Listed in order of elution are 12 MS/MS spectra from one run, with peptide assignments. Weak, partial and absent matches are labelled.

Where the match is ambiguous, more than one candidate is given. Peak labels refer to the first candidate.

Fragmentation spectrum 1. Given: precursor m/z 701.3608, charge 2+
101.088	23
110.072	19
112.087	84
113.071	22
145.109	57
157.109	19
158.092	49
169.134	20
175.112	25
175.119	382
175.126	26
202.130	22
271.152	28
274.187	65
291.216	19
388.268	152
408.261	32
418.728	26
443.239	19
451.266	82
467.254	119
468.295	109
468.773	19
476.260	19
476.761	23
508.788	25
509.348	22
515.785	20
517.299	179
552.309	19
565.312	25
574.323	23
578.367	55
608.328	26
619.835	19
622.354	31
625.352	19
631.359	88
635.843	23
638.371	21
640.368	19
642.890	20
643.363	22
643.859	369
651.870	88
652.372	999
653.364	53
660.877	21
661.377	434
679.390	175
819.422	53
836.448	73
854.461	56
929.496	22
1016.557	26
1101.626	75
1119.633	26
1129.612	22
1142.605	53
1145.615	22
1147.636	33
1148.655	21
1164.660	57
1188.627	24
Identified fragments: 175.12 y1, 274.19 y2, 468.30 y4, 679.39 y6, 468.77 y8²⁺, 517.30 y9²⁺, 202.13 b1, 157.11 y1-H2O, 158.09 y1-NH3, 451.27 y4-NH3, 565.31 y5-NH3, 1016.56 y9-NH3, 508.79 y9-NH3²⁺, 271.15 b2-H3PO4, 625.35 b5-H3PO4, 836.45 b7-H3PO4, 418.73 b7-H3PO4²⁺, 467.25 b8-H3PO4²⁺, 515.79 b9-H3PO4²⁺, 1129.61 b10-H3PO4, 652.37 precursor-H3PO4²⁺, 112.09 imm. R-NH3, 145.11 cleaved tag
Sequences that fit:
1. (+144.10)-GS(+79.97)PTRPNPPVR [99%]

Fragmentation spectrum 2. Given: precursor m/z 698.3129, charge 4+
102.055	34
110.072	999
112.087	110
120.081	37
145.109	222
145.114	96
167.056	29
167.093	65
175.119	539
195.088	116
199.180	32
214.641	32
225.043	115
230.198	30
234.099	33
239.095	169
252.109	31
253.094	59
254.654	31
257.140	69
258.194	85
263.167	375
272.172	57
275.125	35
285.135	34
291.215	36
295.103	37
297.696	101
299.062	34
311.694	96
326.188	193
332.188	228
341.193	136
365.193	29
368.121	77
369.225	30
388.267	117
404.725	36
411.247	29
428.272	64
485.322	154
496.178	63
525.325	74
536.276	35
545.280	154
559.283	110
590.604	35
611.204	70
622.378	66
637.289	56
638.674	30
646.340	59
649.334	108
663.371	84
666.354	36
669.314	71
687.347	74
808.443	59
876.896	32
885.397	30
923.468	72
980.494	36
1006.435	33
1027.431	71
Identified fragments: 175.12 y1, 428.27 y3, 214.64 y3²⁺, 525.33 y4, 263.17 y4²⁺, 258.19 b1, 485.32 b4, 622.38 b5, 311.69 b5²⁺, 808.44 b7, 404.73 b7²⁺, 923.47 b8, 980.49 b9, 559.28 b10²⁺, 1006.44 b17²⁺, 411.25 y3-NH3, 254.65 y4-NH3²⁺, 341.19 y6-H3PO4²⁺, 885.40 y15-H3PO4²⁺, 230.20 a1, 167.09 int(GH-CO), 195.09 int(GH), 252.11 int(GGH), 253.09 int(HD), 257.14 int(HF-CO), 275.13 int(HH), 285.14 int(HF), 365.19 int(LGGH), 368.12 int(HDD), 496.18 int(HDDQ), 102.06 imm. E, 110.07 imm. H, 112.09 imm. R-NH3, 120.08 imm. F, 145.11 cleaved tag
Sequences that fit:
1. (+144.10)-LLGGHGEDGHFHHDDQDSS(+79.97)PPRR [90%]
2. (+144.10)-LLGGHGEDGHFHHDDQDS(+79.97)SPPRR [10%]

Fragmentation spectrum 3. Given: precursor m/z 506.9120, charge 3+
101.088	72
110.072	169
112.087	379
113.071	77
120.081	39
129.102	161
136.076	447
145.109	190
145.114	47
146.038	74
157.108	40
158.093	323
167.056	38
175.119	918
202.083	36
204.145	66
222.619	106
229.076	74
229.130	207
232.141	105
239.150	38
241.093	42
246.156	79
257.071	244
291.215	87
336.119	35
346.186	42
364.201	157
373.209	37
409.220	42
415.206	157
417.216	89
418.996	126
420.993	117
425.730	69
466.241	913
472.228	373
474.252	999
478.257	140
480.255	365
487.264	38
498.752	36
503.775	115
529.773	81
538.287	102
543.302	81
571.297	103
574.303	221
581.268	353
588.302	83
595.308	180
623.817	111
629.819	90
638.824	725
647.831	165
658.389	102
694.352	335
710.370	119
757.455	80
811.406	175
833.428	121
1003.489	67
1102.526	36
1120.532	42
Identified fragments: 175.12 y1, 246.16 y2, 409.22 y3, 466.24 y4, 581.27 y5, 694.35 y6, 425.73 y7²⁺, 503.78 y9²⁺, 232.14 b1, 346.19 b2, 157.11 y1-H2O, 158.09 y1-NH3, 229.13 y2-NH3, 833.43 y7-NH3, 417.22 y7-NH3²⁺, 538.29 y10-H3PO4²⁺, 595.31 y11-H3PO4²⁺, 415.21 b3-H3PO4, 472.23 b4-H3PO4, 571.30 b5-H3PO4, 364.20 b6-H3PO4²⁺, 478.26 b8-H3PO4²⁺, 588.30 b10-H3PO4²⁺, 623.82 b11-H3PO4²⁺, 204.15 a1, 474.25 precursor-H3PO4³⁺, 336.12 int(DGY), 112.09 imm. R-NH3, 136.08 imm. Y, 145.11 cleaved tag
Sequences that fit:
1. (+144.10)-SNS(+79.97)GVRLDGYAR [99%]

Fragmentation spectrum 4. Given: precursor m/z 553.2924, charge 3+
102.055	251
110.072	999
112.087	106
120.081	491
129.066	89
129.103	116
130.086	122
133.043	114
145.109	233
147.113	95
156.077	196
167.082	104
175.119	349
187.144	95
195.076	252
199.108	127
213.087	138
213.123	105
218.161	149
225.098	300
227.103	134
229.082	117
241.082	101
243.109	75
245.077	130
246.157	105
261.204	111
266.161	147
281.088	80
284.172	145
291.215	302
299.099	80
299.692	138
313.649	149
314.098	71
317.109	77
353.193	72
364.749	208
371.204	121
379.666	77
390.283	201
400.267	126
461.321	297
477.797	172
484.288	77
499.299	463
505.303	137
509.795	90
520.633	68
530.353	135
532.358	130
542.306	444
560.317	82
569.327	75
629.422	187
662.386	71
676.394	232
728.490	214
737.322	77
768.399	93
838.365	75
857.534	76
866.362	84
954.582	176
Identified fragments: 175.12 y1, 509.80 y7²⁺, 246.16 b1, 530.35 y3-CH4SO, 629.42 y4-CH4SO, 676.39 y4-NH3, 728.49 y5-CH4SO, 857.53 y6-CH4SO, 954.58 y7-CH4SO, 477.80 y7-CH4SO²⁺, 542.31 b4-H3PO4, 768.40 b6-H3PO4, 218.16 a1, 520.63 precursor-H3PO4³⁺, 102.06 imm. E, 112.09 imm. R-NH3, 145.11 cleaved tag
Sequences that fit:
1. (+144.10)-TIS(+79.97)NPEVVM(+15.99)K(+144.10)R [95%]

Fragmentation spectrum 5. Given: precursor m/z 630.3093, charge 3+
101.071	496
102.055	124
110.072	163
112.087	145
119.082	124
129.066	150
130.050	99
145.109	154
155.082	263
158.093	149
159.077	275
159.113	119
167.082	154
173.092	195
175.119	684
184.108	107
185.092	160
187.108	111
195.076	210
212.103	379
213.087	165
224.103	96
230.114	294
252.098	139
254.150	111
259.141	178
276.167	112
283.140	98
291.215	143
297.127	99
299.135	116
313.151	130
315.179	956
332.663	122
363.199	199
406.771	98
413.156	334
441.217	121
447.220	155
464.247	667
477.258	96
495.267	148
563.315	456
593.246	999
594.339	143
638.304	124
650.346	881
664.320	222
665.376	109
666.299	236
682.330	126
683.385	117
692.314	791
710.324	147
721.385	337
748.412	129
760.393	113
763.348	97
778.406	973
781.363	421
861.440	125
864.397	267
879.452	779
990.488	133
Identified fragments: 175.12 y1, 276.17 y2, 363.20 y3, 464.25 y4, 563.32 y5, 650.35 y6, 721.39 y7, 778.41 y8, 879.45 y9, 413.16 b2, 710.32 b5, 781.36 b6, 158.09 y1-NH3, 259.14 y2-NH3, 447.22 y4-NH3, 760.39 y8-H2O, 861.44 y9-H2O, 990.49 y10-NH3, 315.18 b2-H3PO4, 593.25 b4-H2O, 692.31 b5-H2O, 683.39 b6-H3PO4, 763.35 b6-H2O, 864.40 b7-H2O, 682.33 a5, 129.07 int(GA), 155.08 int(AT-H2O), 159.08 int(TG), 159.11 int(SV-CO), 173.09 int(AT), 187.11 int(SV), 212.10 int(TQ-H2O), 230.11 int(TQ), 101.07 imm. Q, 112.09 imm. R-NH3, 145.11 cleaved tag
Sequences that fit:
1. (+144.10)-TS(+79.97)PTVATQTGASVTSTR [85%]
2. (+144.10)-T(+79.97)SPTVATQTGASVTSTR [15%]

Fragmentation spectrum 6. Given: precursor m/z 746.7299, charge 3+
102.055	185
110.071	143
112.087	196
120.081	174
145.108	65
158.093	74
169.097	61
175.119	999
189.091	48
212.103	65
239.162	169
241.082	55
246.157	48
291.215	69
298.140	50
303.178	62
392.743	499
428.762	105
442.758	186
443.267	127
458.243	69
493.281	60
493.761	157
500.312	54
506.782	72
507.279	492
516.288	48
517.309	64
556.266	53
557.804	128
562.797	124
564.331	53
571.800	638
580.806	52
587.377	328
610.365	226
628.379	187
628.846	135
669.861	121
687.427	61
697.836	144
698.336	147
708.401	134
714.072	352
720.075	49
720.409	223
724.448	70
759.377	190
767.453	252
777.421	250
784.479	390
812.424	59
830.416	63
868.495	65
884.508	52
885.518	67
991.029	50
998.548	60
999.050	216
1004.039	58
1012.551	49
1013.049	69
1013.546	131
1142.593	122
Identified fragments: 175.12 y1, 687.43 y6, 784.48 y7, 392.74 y7²⁺, 885.52 y8, 443.27 y8²⁺, 564.33 y10²⁺, 628.85 y11²⁺, 777.42 y14²⁺, 246.16 b1, 556.27 b7²⁺, 158.09 y1-NH3, 767.45 y7-NH3, 868.50 y8-NH3, 587.38 b3-H3PO4, 884.51 b6-H3PO4, 442.76 b6-H3PO4²⁺, 1013.55 b7-H3PO4, 507.28 b7-H3PO4²⁺, 1142.59 b8-H3PO4, 571.80 b8-H3PO4²⁺, 714.07 precursor-H3PO4³⁺, 169.10 int(PA), 298.14 int(PAE), 610.37 int(PSAVVR), 102.06 imm. E, 112.09 imm. R-NH3, 145.11 cleaved tag
Sequences that fit:
1. (+144.10)-TK(+144.10)S(+79.97)PAEEELTPSAVVRR [95%]

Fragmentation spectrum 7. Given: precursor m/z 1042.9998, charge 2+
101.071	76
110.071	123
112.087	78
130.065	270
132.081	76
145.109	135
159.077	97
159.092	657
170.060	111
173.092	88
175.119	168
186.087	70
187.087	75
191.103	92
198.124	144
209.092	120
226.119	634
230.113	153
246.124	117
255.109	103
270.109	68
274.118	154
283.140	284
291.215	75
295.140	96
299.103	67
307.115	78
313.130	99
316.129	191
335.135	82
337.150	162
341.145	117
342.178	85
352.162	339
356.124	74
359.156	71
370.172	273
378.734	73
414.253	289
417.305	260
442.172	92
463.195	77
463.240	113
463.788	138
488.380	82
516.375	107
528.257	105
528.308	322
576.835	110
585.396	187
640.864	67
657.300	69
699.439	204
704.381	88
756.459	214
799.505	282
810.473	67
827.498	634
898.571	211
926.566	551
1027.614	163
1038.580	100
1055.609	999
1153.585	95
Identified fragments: 191.10 y2, 417.31 b1, 516.38 b2, 1153.59 b8, 173.09 y2-H2O, 230.11 y3-H2O, 359.16 y4-H2O, 585.40 b3-H3PO4, 699.44 b4-H3PO4, 756.46 b5-H3PO4, 827.50 b6-H3PO4, 926.57 b7-H3PO4, 1055.61 b8-H3PO4, 528.31 b8-H3PO4²⁺, 576.84 b9-H3PO4²⁺, 640.86 b10-H3PO4²⁺, 488.38 a2, 159.08 int(GT), 186.09 int(QG), 198.12 int(PQ-CO), 226.12 int(PQ), 246.12 int(SW-CO), 274.12 int(SW), 283.14 int(PQG), 316.13 int(WE), 342.18 int(NGAV), 370.17 int(PQGS), 101.07 imm. Q, 159.09 imm. W, 145.11 cleaved tag
Sequences that fit:
1. (+144.10)-K(+144.10)VS(+79.97)NGAVEPQGSWEGTA [99%]

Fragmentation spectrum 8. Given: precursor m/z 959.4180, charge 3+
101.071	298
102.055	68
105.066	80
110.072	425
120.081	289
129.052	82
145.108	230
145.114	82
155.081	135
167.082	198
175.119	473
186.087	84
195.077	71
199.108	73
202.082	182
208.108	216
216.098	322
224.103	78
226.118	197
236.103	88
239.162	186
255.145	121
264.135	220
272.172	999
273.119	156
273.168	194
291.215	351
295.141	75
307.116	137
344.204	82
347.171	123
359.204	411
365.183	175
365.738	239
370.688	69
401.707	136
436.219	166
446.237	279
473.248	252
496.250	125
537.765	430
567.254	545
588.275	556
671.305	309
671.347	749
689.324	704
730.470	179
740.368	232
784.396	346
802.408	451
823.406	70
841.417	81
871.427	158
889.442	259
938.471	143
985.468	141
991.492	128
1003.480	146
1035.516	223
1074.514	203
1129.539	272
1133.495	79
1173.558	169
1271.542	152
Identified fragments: 175.12 y1, 272.17 y2, 359.20 y3, 446.24 y4, 671.35 y6, 1133.50 y10, 567.25 y10²⁺, 273.17 b1, 344.20 b2, 473.25 b3, 588.28 b4, 689.32 b5, 802.41 b6, 889.44 b7, 1003.48 b8, 1074.51 b9, 255.15 y2-NH3, 740.37 y7-H3PO4, 370.69 y7-H3PO4²⁺, 841.42 y8-H3PO4, 938.47 y9-H3PO4, 1035.52 y10-H3PO4, 784.40 b6-H2O, 871.43 b7-H2O, 985.47 b8-H2O, 186.09 int(NA), 199.11 int(PT), 202.08 int(SN), 216.10 int(SQ), 226.12 int(PQ), 273.12 int(SNA), 101.07 imm. Q, 102.06 imm. E, 145.11 cleaved tag
Sequences that fit:
1. (+144.10)-QAEDTISNASSQLSS(+79.97)PPTS(+79.97)PQSSPR [70%]
2. (+144.10)-QAEDTISNASSQLS(+79.97)SPPTS(+79.97)PQSSPR [15%]
3. (+144.10)-QAEDTISNASS(+79.97)QLSSPPTS(+79.97)PQSSPR [5%]
4. (+144.10)-QAEDTISNAS(+79.97)SQLSSPPTS(+79.97)PQSSPR [5%]

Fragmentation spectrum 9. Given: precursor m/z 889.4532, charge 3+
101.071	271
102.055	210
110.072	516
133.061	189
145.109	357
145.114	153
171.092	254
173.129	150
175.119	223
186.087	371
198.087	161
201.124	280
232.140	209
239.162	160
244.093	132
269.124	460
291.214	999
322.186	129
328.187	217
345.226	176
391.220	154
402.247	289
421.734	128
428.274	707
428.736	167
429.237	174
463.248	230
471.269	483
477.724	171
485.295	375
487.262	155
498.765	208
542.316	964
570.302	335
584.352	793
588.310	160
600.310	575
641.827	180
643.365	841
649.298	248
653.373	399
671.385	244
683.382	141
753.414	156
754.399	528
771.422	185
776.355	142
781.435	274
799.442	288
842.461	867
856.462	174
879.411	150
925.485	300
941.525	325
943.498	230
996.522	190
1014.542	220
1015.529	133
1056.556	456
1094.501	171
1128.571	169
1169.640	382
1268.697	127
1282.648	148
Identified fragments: 291.21 y1, 428.27 y2, 485.30 y3, 542.32 y4, 643.37 y5, 322.19 y5²⁺, 771.42 y6, 842.46 y7, 421.73 y7²⁺, 941.53 y8, 471.27 y8²⁺, 1056.56 y9, 1169.64 y10, 1268.70 y11, 232.14 b1, 345.23 b2, 402.25 b3, 753.41 y6-H2O, 754.40 y6-NH3, 584.35 b5-H3PO4, 671.39 b6-H3PO4, 799.44 b7-H3PO4, 879.41 b7-H2O, 856.46 b8-H3PO4, 943.50 b9-H3PO4, 1014.54 b10-H3PO4, 1094.50 b10-H2O, 1128.57 b11-H3PO4, 173.13 int(LS-CO), 186.09 int(QG), 201.12 int(LS), 328.19 int(VLD), 429.24 int(TVLD), 101.07 imm. Q, 110.07 imm. H, 145.11 cleaved tag
Sequences that fit:
1. (+144.10)-SLGS(+79.97)LSQGSANATVLDVAQTGGHK(+144.10) [80%]
2. (+144.10)-SLGSLS(+79.97)QGSANATVLDVAQTGGHK(+144.10) [15%]

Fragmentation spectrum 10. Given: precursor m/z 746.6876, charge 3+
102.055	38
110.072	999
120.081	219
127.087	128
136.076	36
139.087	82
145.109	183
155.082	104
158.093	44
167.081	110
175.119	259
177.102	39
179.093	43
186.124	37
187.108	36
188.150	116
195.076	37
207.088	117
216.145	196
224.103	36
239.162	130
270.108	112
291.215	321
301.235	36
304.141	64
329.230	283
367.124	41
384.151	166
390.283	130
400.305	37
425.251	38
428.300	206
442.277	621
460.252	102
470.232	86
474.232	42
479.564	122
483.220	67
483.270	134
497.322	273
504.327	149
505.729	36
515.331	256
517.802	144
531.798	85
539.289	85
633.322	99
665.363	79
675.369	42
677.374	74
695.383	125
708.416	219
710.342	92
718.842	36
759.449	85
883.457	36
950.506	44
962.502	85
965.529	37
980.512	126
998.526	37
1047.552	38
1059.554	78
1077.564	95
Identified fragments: 175.12 y1, 442.28 y4, 216.15 b1, 329.23 b2, 428.30 b3, 515.33 b4, 759.45 b6, 158.09 y1-NH3, 425.25 y4-NH3, 695.38 y7-H3PO4, 883.46 y9-H3PO4, 980.51 y10-H3PO4, 1077.56 y11-H3PO4, 539.29 y11-H3PO4²⁺, 497.32 b4-H2O, 965.53 b8-H3PO4, 483.27 b8-H3PO4²⁺, 531.80 b9-H3PO4²⁺, 188.15 a1, 301.24 a2, 400.31 a3, 127.09 int(PG-CO), 155.08 int(PG), 187.11 int(VS), 110.07 imm. H, 120.08 imm. F, 145.11 cleaved tag
Sequences that fit:
1. (+144.10)-AIVSPFHS(+79.97)PPSTPSS(+79.97)PGIR [90%]
2. (+144.10)-AIVSPFHS(+79.97)PPSTPS(+79.97)SPGIR [5%]

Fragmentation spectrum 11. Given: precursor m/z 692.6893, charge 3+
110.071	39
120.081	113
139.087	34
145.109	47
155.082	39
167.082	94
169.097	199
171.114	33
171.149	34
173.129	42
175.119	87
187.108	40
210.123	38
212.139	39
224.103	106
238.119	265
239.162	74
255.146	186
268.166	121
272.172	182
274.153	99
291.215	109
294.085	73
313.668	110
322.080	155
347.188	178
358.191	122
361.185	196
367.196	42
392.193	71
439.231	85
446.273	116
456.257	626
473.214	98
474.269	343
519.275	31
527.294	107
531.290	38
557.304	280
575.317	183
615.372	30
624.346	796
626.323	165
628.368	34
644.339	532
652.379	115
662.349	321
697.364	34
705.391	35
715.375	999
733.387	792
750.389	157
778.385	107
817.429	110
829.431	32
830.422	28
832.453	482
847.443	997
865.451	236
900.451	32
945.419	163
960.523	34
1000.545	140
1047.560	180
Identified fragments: 175.12 y1, 272.17 y2, 456.26 y4, 527.29 y5, 624.35 y6, 945.42 y9, 473.21 y9²⁺, 274.15 b1, 361.19 b2, 474.27 b3, 575.32 b4, 662.35 b5, 733.39 b6, 832.45 b7, 255.15 y2-NH3, 439.23 y4-NH3, 347.19 y7-H3PO4²⁺, 750.39 y8-H3PO4, 847.44 y9-H3PO4, 960.52 y10-H3PO4, 1047.56 y11-H3PO4, 557.30 b4-H2O, 644.34 b5-H2O, 715.38 b6-H2O, 1000.55 b9-H2O, 446.27 a3, 705.39 a6, 155.08 int(PG), 169.10 int(PA), 171.11 int(AV), 187.11 int(VS), 268.17 int(LPG), 322.08 int(PGS(+79.97)), 145.11 cleaved tag
Sequences that fit:
1. (+144.10)-ESITSAVVSLPGS(+79.97)PAPSPR [99%]

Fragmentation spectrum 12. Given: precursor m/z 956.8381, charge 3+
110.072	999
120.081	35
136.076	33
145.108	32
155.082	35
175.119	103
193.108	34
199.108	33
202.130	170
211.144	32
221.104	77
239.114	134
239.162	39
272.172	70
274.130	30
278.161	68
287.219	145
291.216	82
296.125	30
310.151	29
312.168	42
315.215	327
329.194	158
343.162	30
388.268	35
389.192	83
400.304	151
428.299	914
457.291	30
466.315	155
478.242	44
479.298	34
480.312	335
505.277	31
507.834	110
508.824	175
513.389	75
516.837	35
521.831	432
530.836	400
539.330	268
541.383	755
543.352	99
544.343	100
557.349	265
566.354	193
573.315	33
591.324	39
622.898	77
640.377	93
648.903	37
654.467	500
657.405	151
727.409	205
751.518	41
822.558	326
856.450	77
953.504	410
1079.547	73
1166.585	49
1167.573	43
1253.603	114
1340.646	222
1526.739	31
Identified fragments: 175.12 y1, 272.17 y2, 329.19 y3, 539.33 y5, 640.38 y6, 727.41 y7, 856.45 y8, 953.50 y9, 202.13 b1, 315.22 b2, 428.30 b3, 541.38 b4, 654.47 b5, 751.52 b6, 822.56 b7, 480.31 b8²⁺, 530.84 b9²⁺, 566.35 b10²⁺, 622.90 b11²⁺, 312.17 y3-NH3, 1079.55 y11-H3PO4, 1166.59 y12-H3PO4, 1253.60 y13-H3PO4, 1340.65 y14-H3PO4, 1526.74 y16-H3PO4, 521.83 b9-H2O²⁺, 557.35 b10-H2O²⁺, 657.41 b12-H2O²⁺, 287.22 a2, 400.30 a3, 513.39 a4, 155.08 int(GP), 199.11 int(TP), 211.14 int(LP), 221.10 int(HT-H2O), 239.11 int(HT), 310.15 int(AHT), 478.24 int(PAHTA), 591.32 int(PAHTAL), 110.07 imm. H, 145.11 cleaved tag
Sequences that fit:
1. (+144.10)-GILILPAHTALSVSSSGS(+79.97)PESTPLGPR [95%]

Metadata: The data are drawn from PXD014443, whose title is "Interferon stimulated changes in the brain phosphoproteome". Sample origin: Mus musculus. Sample details: material: primary astrocytes; extract: singly phosphorylated peptides; fraction: 2. Cleavage enzyme: trypsin. Source instrument: Q Exactive.